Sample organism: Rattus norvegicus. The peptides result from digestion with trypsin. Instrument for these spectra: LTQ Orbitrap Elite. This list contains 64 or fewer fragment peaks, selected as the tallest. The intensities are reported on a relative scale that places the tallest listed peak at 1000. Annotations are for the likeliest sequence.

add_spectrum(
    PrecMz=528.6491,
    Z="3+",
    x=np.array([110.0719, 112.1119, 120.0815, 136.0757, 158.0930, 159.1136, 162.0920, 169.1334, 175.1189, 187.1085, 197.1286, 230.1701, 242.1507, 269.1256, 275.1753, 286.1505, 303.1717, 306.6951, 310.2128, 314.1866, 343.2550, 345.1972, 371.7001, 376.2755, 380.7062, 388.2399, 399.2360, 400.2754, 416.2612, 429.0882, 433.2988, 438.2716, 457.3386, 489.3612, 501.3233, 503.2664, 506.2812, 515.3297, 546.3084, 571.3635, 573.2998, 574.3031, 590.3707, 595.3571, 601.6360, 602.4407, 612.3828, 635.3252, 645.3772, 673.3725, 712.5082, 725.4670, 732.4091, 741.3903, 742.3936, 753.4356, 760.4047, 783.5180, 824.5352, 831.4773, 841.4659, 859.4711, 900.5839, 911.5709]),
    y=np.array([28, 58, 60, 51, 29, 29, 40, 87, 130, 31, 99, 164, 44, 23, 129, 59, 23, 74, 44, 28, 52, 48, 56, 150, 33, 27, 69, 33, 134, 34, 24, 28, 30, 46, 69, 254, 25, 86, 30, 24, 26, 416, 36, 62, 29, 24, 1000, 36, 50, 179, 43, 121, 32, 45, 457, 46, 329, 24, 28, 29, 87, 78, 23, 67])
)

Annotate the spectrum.
175.1189 y1 +R, 416.2612 y3 +LQ, 515.3297 y4 +V, 612.3828 y5 +P, 306.6951 y5++, 725.4670 y6 +I, 824.5352 y7 +V, 911.5709 y8 +S, 388.2399 b2 +[+229.1629]-SA, 503.2664 b3 +D, 574.3031 b4 +A, 673.3725 b5 +V, 760.4047 b6 +S, 859.4711 b7 +V, 158.0930 y1-NH3, 286.1505 y2-NH3, 399.2360 y3-NH3, 595.3571 y5-NH3, 742.3936 b6-H2O, 841.4659 b7-H2O, 546.3084 a4, 645.3772 a5, 732.4091 a6, 831.4773 a7, 159.1136 internal VS-CO, 169.1334 internal PV-CO, 187.1085 internal VS, 197.1286 internal PV, 242.1507 internal LQ, 310.2128 internal VIP, 438.2716 internal PVLQ, 230.1701 whole tag

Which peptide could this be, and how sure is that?
  [+229.1629]-SADAVSVIPVLQR (almost certain)

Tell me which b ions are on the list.
b2, b3, b4, b5, b6 and b7.

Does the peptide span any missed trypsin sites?
No, none.